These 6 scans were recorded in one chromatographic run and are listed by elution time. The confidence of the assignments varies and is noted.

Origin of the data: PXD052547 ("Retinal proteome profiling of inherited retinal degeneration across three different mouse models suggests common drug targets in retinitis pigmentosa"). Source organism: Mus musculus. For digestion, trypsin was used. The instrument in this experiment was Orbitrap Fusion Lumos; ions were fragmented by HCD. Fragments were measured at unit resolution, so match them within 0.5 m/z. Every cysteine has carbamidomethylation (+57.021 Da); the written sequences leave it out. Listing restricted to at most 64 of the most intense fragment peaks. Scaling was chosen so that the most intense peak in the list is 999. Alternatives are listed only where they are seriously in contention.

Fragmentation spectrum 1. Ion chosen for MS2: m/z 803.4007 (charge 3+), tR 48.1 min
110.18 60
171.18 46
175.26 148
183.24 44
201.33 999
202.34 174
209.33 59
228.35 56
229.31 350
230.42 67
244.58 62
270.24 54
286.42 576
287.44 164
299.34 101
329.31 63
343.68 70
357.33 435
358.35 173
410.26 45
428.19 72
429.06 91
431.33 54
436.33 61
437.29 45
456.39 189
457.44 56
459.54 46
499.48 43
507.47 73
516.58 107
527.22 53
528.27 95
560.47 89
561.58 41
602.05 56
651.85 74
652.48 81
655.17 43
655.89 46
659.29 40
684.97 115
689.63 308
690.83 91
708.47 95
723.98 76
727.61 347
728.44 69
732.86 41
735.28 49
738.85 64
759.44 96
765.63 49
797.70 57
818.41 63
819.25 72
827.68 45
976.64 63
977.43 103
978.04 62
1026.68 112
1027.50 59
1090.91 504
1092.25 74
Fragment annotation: 110.18: imm H | 175.26: y(1)+ | 201.33: a(2)+ | 229.31: b(2)+ | 286.42: b(3)+ | 329.31: a(4)+ | 357.33: b(4)+ | 431.33: y(3)+ | 456.39: b(5)+ | 457.44: b(5)+ iso1 | 459.54: y(7)++ | 560.47: y(4)+ | 561.58: y(4)+ iso1 | 602.05: y(10)++ | 684.97: y(18)+++ | 689.63: y(5)+ | 708.47: y(19)+++ | 723.98: y(12)++ | 727.61: y(20)+++ | 759.44: y(13)++ or y(21)-H2O+++ | 977.43: y(17)++ | 1026.68: y(18)++ | 1090.91: y(20)++
Sequence: DLGAVAQVHAEN[Deamidated]GDIVEEEQKR
P(correct): 0.80
Other possibilities: DLGAVAQVHAENGDIVEEEQKR via the M+1 peak, probability 0.10
Source protein: Dihydropyrimidinase-related protein 4 (Dpysl4, O35098)

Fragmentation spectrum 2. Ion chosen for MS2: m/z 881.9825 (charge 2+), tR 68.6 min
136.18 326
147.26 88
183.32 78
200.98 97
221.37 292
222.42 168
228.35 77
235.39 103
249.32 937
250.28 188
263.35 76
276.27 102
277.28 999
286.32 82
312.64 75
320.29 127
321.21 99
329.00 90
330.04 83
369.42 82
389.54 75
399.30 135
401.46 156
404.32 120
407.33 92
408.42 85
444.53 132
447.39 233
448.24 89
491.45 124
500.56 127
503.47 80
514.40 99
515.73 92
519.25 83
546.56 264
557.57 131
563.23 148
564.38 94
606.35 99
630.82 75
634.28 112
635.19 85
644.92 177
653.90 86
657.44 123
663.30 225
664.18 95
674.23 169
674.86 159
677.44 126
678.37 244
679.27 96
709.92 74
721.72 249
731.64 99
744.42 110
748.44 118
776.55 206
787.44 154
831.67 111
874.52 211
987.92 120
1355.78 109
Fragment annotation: 136.18: imm Y | 147.26: y(1)+ | 249.32: a(2)+ | 276.27: y(2)+ | 277.28: b(2)+ | 447.39: y(3)+ | 448.24: y(3)+ iso1 | 491.45: b(4)+ | 546.56: y(4)+ | 606.35: b(5)+ | 657.44: y(5)-NH3+ | 663.30: b(6)+ | 664.18: b(6)+ iso1 | 776.55: b(7)+ | 787.44: y(6)+ | 874.52: y(7)+ | 987.92: y(8)+
Sequence: IYVDDGLISLQVK[Carbamyl]EK
P(correct): 0.90
Elemental formula: C79H131N19O26 | Precursor mass error: -0.5 ppm | Matched intensity: 44% | Source protein: Pyruvate kinase PKM (Pkm, P52480)

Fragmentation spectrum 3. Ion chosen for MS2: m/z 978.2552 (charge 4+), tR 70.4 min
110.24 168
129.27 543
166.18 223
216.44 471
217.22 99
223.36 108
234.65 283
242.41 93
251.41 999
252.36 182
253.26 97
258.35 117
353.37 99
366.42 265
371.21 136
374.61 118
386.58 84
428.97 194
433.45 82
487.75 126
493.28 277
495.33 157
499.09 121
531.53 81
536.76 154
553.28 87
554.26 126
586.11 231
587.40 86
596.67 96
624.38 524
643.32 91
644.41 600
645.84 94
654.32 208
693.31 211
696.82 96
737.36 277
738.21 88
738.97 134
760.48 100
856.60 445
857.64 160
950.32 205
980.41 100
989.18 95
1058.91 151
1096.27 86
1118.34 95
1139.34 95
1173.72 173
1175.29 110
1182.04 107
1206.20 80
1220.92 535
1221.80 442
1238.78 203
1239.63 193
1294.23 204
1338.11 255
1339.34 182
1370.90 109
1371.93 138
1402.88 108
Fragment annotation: 110.24: imm H | 223.36: a(2)+ | 251.41: b(2)+ | 366.42: b(3)+ | 428.97: y(8)++ | 433.45: b(7)++ | 495.33: b(4)+ | 531.53: y(5)+ | 586.11: y(11)++ | 624.38: b(5)+ | 644.41: y(6)+ | 737.36: b(6)+ | 738.21: b(6)+ iso1 | 856.60: y(8)+ | 857.64: y(8)+ iso1 | 989.18: y(18)++ | 1058.91: y(28)+++ | 1118.34: y(20)++ | 1206.20: b(20)++ | 1220.92: y(32)+++ | 1238.78: y(22)++ | 1370.90: b(23)++
Sequence: LHDEEIQELQAQIQEQ[Deamidated]HVQIDVDVSKPDLTAALR
P(correct): 0.30
Other possibilities: LHDEEIQELQAQIQ[Deamidated]EQHVQIDVDVSKPDLTAALR, probability 0.20; LHDEEIQELQAQIQEQHVQ[Deamidated]IDVDVSKPDLTAALR, probability 0.15; LHDEEIQELQAQIQEQHVQIDVDVSKPDLTAALR via the M+1 peak, probability 0.15
Source protein: Vimentin (Vim, P20152)

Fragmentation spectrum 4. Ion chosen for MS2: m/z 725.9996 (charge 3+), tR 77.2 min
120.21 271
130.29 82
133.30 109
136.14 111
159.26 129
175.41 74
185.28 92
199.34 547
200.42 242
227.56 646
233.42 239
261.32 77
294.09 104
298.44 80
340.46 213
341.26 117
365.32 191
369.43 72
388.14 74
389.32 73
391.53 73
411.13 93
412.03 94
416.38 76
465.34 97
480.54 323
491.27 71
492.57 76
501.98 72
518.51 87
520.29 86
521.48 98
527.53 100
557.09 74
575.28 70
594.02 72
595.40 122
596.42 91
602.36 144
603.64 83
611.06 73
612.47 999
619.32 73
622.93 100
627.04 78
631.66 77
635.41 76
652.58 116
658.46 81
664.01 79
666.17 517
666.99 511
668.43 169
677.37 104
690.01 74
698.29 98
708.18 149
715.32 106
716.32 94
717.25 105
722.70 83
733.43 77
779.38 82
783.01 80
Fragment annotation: 120.21: imm F | 130.29: y(1)-NH3+ | 136.14: imm Y | 159.26: imm W | 199.34: a(2)+ | 227.56: b(2)+ | 340.46: b(3)+ | 365.32: y(3)+ | 480.54: y(4)+ | 527.53: y(8)++ | 631.66: b(6)+ | 666.17: y(5)+ | 690.01: b(12)-H2O++ | 715.32: y(11)++ | 779.38: y(6)+
Sequence: LLLAGYDDFNCNIWDAM[Oxidation]K via the M+1 peak
P(correct): 0.60
Other possibilities: LLLAGYDDFN[Deamidated]CNIWDAM[Oxidation]K, probability 0.15; LLLAGYDDFNCN[Deamidated]IWDAM[Oxidation]K, probability 0.10
Source protein: Guanine nucleotide-binding protein G(I)/G(S)/G(T) subunit beta-2 (Gnb2, P62880)

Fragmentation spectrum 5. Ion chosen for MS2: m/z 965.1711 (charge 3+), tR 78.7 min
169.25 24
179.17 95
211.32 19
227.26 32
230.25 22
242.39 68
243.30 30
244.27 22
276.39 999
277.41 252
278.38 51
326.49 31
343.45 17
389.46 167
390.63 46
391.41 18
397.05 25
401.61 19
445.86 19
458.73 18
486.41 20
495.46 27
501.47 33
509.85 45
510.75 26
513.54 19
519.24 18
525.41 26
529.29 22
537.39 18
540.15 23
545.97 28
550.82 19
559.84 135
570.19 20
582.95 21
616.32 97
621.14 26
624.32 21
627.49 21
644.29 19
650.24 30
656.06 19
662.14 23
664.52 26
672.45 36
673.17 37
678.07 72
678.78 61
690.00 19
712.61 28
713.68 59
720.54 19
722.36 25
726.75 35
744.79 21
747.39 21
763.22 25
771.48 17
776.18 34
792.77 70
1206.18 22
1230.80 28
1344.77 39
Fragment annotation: 397.05: b(8)++ | 525.41: y(6)-NH3+ | 616.32: b(12)++ | 678.07: y(14)++ | 678.78: b(7)+ | 713.68: y(8)+ | 776.18: y(16)++ | 792.77: b(8)+ | 1230.80: b(12)+
Sequence: HIADLAGNPEVILPVPAFNVINGGSHAGN
P(correct): 0.30

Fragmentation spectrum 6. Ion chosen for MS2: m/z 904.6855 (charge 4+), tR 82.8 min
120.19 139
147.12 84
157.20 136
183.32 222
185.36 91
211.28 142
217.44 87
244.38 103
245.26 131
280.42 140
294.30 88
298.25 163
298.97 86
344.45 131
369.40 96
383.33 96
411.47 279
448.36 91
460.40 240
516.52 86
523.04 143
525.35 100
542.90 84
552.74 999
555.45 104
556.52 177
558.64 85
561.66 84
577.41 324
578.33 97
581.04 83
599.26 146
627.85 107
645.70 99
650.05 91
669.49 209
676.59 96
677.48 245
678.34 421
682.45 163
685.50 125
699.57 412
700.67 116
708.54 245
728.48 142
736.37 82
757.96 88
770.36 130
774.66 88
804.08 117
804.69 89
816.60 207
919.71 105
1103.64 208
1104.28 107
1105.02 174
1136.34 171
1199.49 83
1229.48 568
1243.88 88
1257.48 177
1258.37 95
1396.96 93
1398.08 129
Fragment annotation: 120.19: imm F | 147.12: y(1)+ | 294.30: y(2)+ | 448.36: b(4)+ | 460.40: y(7)++ | 552.74: y(9)++ | 577.41: y(4)+ | 578.33: y(4)+ iso1 | 699.57: b(7)-H2O+ | 700.67: b(7)-H2O+ iso1 | 708.54: y(5)+ | 804.69: y(13)++ or y(6)-H2O+ | 816.60: b(8)+ | 919.71: y(7)+ | 1103.64: y(9)+ | 1136.34: b(21)++ | 1229.48: y(21)++ | 1257.48: b(23)++ | 1398.08: b(26)++
Sequence: IGYNPATVPFVPISGWHGDN[Deamidated]M[Oxidation]LEPSPNMPWFK
P(correct): 0.45
Other possibilities: IGYNPATVPFVPISGWHGDNM[Oxidation]LEPSPNMPWFK via the M+1 peak, probability 0.25; IGYNPATVPFVPISGWHGDNM[Oxidation]LEPSPN[Deamidated]MPWFK, probability 0.05